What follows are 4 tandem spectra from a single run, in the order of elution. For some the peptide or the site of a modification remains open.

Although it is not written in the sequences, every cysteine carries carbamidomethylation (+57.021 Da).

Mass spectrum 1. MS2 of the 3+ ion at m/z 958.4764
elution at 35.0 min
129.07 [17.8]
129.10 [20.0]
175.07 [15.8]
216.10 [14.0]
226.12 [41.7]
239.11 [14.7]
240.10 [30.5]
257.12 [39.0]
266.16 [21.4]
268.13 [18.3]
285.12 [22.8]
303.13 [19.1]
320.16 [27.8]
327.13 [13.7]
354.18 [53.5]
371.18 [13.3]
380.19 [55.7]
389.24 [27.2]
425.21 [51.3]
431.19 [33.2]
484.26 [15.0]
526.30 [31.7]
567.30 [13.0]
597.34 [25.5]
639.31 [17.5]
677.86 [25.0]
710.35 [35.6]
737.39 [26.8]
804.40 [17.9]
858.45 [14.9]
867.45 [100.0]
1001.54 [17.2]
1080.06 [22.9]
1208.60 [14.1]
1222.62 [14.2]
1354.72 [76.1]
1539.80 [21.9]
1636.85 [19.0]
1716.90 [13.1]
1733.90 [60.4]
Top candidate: SSQQPSTPQQAPPGQPQQGTFVAHKEI (confidence 0.90)
Theoretical neutral mass: 2872.4104 Da; Precursor error: -1.0 ppm; Species: Homo sapiens
Assigned peaks: 175.07 [b2] | 216.10 [int. SQ] | 226.12 [int. QP] | 257.12 [int. QQ] | 266.16 [int. HK] | 285.12 [b3-H2O] | 303.13 [b3] | 354.18 [int. QQP] | 380.19 [int. PPGQ] | 389.24 [y3] | 425.21 [int. PQQA] | 431.19 [b4] | 526.30 [y4] | 597.34 [y5] | 639.31 [int. PSTPQQ] | 677.86 [y12++] | 858.45 [y16-H2O++] | 867.45 [y16++] | 1001.54 [y9] | 1354.72 [y12] | 1539.80 [y14] | 1636.85 [y15] | 1733.90 [y16]

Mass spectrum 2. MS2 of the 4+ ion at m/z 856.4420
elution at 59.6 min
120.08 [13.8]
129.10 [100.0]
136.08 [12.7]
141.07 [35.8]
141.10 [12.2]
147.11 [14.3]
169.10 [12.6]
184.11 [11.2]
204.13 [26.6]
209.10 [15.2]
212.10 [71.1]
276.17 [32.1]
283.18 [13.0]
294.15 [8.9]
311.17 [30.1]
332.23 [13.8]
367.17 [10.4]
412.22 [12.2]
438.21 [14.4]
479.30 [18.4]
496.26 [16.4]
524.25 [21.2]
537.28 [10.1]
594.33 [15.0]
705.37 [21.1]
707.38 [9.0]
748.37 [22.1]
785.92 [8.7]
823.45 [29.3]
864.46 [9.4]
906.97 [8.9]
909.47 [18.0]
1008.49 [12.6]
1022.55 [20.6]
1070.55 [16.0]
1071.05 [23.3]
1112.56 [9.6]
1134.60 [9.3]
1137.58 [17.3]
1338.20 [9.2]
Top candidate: [Carbamyl]-PAVTQHAPYFKGTAVVNGEFKDLSLDDFKGK (confidence 0.99)
Theoretical neutral mass: 3421.7307 Da; Precursor error: +2.4 ppm; Species: Homo sapiens
Assigned peaks: 120.08 [immonium F] | 129.10 [y1-H2O] | 136.08 [immonium Y] | 141.07 [b1] | 141.10 [int. AP-CO] | 147.11 [y1] | 169.10 [int. AP] | 184.11 [a2] | 204.13 [y2] | 209.10 [int. HA] | 212.10 [b2] | 276.17 [int. FK] | 283.18 [a3] | 311.17 [b3] | 332.23 [y3] | 367.17 [int. TQH] | 412.22 [b4] | 438.21 [int. TQHA] | 479.30 [y4] | 594.33 [y5] | 748.37 [b7] | 909.47 [y8] | 1008.49 [b9] | 1022.55 [y9] | 1070.55 [y20++] | 1071.05 [y20++ isotope] | 1134.60 [y21++] | 1137.58 [y10] | 1338.20 [y24++]

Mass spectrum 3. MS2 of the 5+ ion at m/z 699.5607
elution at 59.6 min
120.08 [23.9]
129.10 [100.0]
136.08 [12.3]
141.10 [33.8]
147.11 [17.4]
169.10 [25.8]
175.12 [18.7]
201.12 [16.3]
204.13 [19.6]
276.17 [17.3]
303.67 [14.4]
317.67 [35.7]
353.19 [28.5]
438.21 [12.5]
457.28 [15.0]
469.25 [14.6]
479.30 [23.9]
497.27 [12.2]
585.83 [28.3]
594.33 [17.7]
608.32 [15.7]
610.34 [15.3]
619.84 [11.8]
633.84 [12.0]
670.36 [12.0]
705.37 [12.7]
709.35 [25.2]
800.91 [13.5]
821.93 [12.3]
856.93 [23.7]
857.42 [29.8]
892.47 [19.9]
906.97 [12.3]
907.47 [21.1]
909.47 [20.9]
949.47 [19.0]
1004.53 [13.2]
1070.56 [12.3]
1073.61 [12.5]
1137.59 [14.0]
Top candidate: [Carbamyl]-APAVTQHAPYFKGTAVVNGEFKDLSLDDFKGK (confidence 0.65); or APAVTQHAPYFK[Carbamyl]GTAVVNGEFKDLSLDDFKGK (confidence 0.20)
The site of the modification is ambiguous.
Species: Homo sapiens
Assigned peaks (best match): 120.08 [immonium F] | 129.10 [y1-H2O] | 136.08 [immonium Y] | 147.11 [y1] | 204.13 [y2] | 438.21 [int. TQHA] | 479.30 [y4] | 497.27 [int. PAVTQ] | 594.33 [y5] | 709.35 [y6] | 856.93 [y15++] | 857.42 [y15++ isotope] | 892.47 [y24+++] | 909.47 [y8] | 1070.56 [y20++] | 1137.59 [y10]

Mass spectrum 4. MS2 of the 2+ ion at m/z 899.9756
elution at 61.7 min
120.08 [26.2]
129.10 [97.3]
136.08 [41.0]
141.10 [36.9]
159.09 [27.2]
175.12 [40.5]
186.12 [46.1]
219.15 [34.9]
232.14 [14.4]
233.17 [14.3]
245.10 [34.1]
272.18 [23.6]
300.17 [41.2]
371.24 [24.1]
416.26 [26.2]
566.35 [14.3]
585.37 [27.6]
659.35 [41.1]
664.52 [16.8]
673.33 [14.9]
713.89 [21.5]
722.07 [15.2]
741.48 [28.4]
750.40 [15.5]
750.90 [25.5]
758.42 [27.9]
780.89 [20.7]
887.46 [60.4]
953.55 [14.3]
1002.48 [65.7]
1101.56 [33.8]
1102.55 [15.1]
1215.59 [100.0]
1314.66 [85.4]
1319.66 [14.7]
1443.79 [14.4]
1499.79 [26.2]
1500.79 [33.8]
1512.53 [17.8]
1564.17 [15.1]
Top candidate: LWGKVNVDEVGGEALGR (confidence 0.99)
Theoretical neutral mass: 1797.9373 Da; Precursor error: -0.4 ppm; Species: Homo sapiens
Assigned peaks: 159.09 [immonium W] | 175.12 [y1] | 186.12 [int. GK] | 232.14 [y2] | 272.18 [a2] | 300.17 [b2] | 416.26 [y4] | 566.35 [b5-H2O] | 659.35 [y7] | 750.40 [y15++] | 750.90 [y15++ isotope] | 758.42 [y8] | 887.46 [y9] | 1002.48 [y10] | 1101.56 [y11] | 1215.59 [y12] | 1314.66 [y13] | 1499.79 [y15] | 1500.79 [y15 isotope]

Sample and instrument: The origin of the sample is Homo sapiens. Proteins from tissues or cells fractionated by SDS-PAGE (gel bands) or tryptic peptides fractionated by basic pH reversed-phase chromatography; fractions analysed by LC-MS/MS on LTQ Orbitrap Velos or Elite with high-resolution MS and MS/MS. Conditions of this sample: clinical group: histologically normal; time: fetal; material: ovary; extract: basic reversed-phase peptide fractionation; method: basic reversed-phase fractionation, LTQ Orbitrap Elite; fraction: 16. Method used for fragmentation: HCD.